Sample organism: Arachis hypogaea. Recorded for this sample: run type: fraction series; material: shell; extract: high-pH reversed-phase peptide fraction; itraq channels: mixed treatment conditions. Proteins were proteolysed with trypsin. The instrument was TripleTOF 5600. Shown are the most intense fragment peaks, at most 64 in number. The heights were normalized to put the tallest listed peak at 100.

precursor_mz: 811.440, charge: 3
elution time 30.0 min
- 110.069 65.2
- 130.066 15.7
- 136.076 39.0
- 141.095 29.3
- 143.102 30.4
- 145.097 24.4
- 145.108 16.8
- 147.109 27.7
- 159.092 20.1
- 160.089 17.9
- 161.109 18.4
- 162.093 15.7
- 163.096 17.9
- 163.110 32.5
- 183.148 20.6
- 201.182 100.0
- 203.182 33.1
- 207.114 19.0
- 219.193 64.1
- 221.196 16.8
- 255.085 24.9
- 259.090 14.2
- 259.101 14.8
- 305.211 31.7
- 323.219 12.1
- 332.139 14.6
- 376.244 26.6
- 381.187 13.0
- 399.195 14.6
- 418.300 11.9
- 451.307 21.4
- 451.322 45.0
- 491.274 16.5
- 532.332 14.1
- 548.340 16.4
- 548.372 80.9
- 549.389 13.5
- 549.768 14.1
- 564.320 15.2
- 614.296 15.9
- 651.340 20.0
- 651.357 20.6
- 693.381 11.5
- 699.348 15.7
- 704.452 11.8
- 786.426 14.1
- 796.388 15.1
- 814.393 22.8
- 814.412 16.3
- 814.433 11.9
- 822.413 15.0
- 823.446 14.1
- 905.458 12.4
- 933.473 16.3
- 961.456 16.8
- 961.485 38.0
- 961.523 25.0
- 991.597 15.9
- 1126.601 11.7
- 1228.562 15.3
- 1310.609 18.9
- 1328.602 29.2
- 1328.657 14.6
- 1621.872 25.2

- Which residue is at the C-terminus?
  Lysine [K].

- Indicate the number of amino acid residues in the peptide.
  16 residues in total.

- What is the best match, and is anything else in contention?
  1. (+304.21)-AGMSYFHETIWTGVPK(+304.21): good, 90%

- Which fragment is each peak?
  110.07 = imm H | 136.08 = imm Y | 159.09 = imm W | 305.21 = cleaved tag | 376.24 = b1 | 451.32 = y1 | 548.37 = y2 | 549.77 = b7²⁺ | 564.32 = b3 | 614.30 = b8²⁺ | 651.34 = b4 | 704.45 = y4 | 796.39 = b5-H2O | 814.39 = b11²⁺ | 814.41 = b5 | 961.49 = b6 | 991.60 = y6 | 1310.61 = b9-H2O | 1328.60 = b9

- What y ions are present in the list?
  y1, y2, y4 and y6.

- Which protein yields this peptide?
  phosphoenolpyruvate carboxylase (Ahy_A03g014768, A0A445DYI0), residues 237 to 252; the same sequence is also encoded elsewhere (other genes: 2).

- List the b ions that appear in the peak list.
  b1, b3, b4, b5, b6, b7, b8, b9 and b11.

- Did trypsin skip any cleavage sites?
  No, none.